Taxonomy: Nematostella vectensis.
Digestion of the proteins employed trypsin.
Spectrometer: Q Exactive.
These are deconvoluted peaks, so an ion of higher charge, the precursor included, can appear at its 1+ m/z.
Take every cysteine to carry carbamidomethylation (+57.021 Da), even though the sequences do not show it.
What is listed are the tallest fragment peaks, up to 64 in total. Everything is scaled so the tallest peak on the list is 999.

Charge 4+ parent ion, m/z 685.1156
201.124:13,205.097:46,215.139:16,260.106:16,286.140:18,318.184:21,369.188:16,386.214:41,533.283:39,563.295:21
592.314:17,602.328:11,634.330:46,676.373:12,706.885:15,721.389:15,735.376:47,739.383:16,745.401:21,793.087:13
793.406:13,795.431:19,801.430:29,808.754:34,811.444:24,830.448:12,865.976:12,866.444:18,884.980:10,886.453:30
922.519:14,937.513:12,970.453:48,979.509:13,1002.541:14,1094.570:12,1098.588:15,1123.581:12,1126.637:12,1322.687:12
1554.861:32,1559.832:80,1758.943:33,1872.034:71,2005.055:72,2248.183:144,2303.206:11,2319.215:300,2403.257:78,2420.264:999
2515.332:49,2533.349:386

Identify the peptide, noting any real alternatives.
#1 GFITASRPQMIGRPFVLMTTFPNR (confidence 0.99)

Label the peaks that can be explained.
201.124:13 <unassigned>,205.097:46 <b2>,215.139:16 <int IT>,260.106:16 <int QM>,286.140:18 <unassigned>,318.184:21 <b3>,369.188:16 <y3-NH3>,386.214:41 <y3>,533.283:39 <y4>,563.295:21 <unassigned>
592.314:17 <unassigned>,602.328:11 <unassigned>,634.330:46 <y5>,676.373:12 <unassigned>,706.885:15 <unassigned>,721.389:15 <unassigned>,735.376:47 <y6>,739.383:16 <unassigned>,745.401:21 <unassigned>,793.087:13 <unassigned>
793.406:13 <unassigned>,795.431:19 <unassigned>,801.430:29 <unassigned>,808.754:34 <unassigned>,811.444:24 <unassigned>,830.448:12 <b8>,865.976:12 <unassigned>,866.444:18 <unassigned>,884.980:10 <unassigned>,886.453:30 <unassigned>
922.519:14 <unassigned>,937.513:12 <unassigned>,970.453:48 <unassigned>,979.509:13 <y8>,1002.541:14 <unassigned>,1094.570:12 <b20-NH3++>,1098.588:15 <unassigned>,1123.581:12 <unassigned>,1126.637:12 <unassigned>,1322.687:12 <y11>
1554.861:32 <unassigned>,1559.832:80 <unassigned>,1758.943:33 <b16>,1872.034:71 <b17>,2005.055:72 <y17>,2248.183:144 <y19>,2303.206:11 <unassigned>,2319.215:300 <y20>,2403.257:78 <y21-NH3>,2420.264:999 <y21>
2515.332:49 <y22-H2O>,2533.349:386 <y22>

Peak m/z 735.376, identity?
It is y6 at m/z 735.376: the last 6 residues (TTFPNR), charge 1+.